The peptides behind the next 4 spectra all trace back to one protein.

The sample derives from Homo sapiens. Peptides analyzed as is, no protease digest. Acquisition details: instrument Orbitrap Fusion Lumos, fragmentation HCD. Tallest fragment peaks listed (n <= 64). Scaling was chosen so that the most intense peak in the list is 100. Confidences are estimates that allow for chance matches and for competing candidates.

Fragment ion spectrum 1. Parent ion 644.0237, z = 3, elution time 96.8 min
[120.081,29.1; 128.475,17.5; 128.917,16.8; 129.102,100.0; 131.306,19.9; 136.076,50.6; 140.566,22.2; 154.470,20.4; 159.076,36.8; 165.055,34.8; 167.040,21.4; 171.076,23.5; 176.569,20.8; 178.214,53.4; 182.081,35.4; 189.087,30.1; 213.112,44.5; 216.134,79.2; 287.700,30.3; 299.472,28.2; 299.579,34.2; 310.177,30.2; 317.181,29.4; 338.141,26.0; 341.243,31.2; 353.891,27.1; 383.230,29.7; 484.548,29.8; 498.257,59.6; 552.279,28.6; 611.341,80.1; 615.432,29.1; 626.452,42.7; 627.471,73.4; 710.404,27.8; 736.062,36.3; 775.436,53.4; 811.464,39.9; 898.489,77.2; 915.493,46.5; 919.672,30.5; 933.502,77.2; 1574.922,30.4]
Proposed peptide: ASLDKFLASVSTVLTSKY - 0.99
Fragment annotation: y5 611.341, b9 933.502, y8 898.489, y4 498.257, b7 775.436, imm. Y 136.076, b9-H2O 915.493, y7 811.464, b2 159.076, y1 182.081, y2 310.177, int. TSK 317.181, imm. F 120.081, y6 710.404

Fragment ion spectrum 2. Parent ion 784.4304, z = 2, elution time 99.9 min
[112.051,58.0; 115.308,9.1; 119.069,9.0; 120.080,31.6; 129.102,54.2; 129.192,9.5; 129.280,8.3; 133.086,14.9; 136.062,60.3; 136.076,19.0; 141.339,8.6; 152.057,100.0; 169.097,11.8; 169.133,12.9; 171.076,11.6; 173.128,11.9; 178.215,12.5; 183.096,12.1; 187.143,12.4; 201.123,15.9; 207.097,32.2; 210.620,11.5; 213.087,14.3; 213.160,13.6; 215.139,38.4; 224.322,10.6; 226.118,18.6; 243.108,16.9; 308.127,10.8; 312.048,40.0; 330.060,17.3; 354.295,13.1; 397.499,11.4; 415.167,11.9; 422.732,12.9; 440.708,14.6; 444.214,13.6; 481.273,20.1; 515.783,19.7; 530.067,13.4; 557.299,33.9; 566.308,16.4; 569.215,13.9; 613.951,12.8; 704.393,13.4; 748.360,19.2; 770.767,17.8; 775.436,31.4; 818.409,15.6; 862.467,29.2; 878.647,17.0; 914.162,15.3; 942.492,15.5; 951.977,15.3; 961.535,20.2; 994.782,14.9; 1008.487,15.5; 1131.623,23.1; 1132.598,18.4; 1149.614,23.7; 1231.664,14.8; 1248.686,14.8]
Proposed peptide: SLDKFLASVSTVLTS - 0.99
Fragment annotation: y2 207.097, imm. F 120.080, b7 775.436, b8 862.467, b11 1149.614, b9 961.535, b9²⁺ 481.273, b10-H2O²⁺ 515.783, b11-NH3 1132.598, b11-H2O²⁺ 566.308, b2 201.123, b12-NH3 1231.664, b12 1248.686, b6 704.393, b8-H2O²⁺ 422.732, a2 173.128

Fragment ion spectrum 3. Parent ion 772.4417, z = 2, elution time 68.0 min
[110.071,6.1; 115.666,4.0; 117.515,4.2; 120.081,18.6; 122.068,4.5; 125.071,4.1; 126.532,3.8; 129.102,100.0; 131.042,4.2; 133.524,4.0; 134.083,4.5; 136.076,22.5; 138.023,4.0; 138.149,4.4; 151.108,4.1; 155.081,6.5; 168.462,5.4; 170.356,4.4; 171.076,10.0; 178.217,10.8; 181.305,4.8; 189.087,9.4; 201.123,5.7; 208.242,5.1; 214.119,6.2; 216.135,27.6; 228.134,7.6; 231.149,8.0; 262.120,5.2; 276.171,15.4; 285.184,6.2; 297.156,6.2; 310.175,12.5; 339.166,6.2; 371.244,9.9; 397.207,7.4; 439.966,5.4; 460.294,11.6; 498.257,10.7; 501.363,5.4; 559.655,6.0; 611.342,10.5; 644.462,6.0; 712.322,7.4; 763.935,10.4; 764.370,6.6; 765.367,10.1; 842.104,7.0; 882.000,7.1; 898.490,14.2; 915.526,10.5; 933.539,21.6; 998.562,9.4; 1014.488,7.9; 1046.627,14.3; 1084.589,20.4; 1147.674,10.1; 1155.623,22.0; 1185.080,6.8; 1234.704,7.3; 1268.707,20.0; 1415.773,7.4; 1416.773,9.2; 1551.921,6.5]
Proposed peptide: KFLASVSTVLTSKY - 0.99
Fragment annotation: int. SK 216.135, imm. Y 136.076, y11 1155.623, b9 933.539, y10 1084.589, y12 1268.707, imm. F 120.081, b2 276.171, b10 1046.627, y8 898.490, y2 310.175, b4 460.294, y4 498.257, y5 611.342, b9-H2O 915.526, parent-NH3²⁺ 763.935, b11 1147.674, int. ST-H2O 171.076, b3-H2O 371.244, int. ST 189.087, y13+i 1416.773, y13 1415.773, y3 397.207, b12 1234.704, int. TV 201.123

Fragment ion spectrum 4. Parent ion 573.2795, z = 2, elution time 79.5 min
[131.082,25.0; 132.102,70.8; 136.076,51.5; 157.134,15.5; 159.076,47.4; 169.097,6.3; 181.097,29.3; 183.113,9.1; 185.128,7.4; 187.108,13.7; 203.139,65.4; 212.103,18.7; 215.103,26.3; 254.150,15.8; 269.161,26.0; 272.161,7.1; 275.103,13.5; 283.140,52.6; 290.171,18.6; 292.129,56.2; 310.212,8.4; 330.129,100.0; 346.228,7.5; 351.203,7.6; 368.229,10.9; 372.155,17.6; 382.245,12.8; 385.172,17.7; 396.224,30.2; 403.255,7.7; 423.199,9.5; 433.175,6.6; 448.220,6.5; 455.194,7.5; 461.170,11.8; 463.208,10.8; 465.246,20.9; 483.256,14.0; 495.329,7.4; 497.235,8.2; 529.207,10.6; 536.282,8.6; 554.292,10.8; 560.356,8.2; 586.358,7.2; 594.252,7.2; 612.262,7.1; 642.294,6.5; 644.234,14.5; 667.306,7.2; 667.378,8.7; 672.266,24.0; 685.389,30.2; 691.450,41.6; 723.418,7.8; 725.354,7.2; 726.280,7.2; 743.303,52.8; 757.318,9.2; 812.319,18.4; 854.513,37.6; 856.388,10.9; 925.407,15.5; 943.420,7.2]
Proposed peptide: VDDMPNALSAL - 0.99
Fragment annotation: b3 330.129, y1 132.102, y2 203.139, b7 743.303, int. PNA 283.140, y7 685.389, int. PNAL 396.224, b2 215.103, b6 672.266, y3 290.171, b9-H2O 925.407, int. PNALS 483.256, a2 187.108, b4 461.170, b8 856.388, int. PNALSA 554.292, y7-H2O 667.378, y4 403.255, y2-H2O 185.128, b7-NH3 726.280, b9 943.420, y3-H2O 272.161, a4 433.175
Probable second peptide in the scan: YQYPVIIHL, charge 2, m/z 573.32; its peaks: y2 269.161, b2 292.129, y3 382.245, b3 455.194, y4 495.329, y6 691.450, y7 854.513

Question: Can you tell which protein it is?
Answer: Hemoglobin subunit alpha (HBA1, P69905).

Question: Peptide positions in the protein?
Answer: VDDMPNALSAL (74-84), ASLDKFLASVSTVLTSKY (124-141), SLDKFLASVSTVLTS (125-139), KFLASVSTVLTSKY (128-141).

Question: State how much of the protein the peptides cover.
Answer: covered=29; length=142 residues; coverage=20%